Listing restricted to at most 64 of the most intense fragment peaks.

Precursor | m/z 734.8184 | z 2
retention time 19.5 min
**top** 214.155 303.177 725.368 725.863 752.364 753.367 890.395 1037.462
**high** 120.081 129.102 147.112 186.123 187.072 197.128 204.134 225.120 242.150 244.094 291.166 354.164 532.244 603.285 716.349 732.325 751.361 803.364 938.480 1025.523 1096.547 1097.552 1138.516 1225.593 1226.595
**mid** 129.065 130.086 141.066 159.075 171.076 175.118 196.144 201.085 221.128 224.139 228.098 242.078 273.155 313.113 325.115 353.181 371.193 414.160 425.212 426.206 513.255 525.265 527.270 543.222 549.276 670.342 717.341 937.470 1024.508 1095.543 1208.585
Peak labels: y1 175.118, y2 303.177, y5 532.244, y6 603.285, y7 732.325, y8 803.364, y9 890.395, y10 1037.462, y11 1138.516, b2 187.072, b3 244.094, b4-H2O 313.113, b5-H2O 414.160, a2 159.075, immonium F 120.081
Call: ADGSTFSAEAGGDQR
Chance of being right: 99%
Not ruled out: n/a
Chemical formula: C58H89N19O26 | Precursor error: -0.2 ppm | Bonds covered: 11 of 14

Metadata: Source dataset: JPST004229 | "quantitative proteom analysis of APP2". Sample from Arabidopsis thaliana. Peptides were generated by digestion with trypsin. Fragmentation: HCD; instrument: Orbitrap Exploris 480.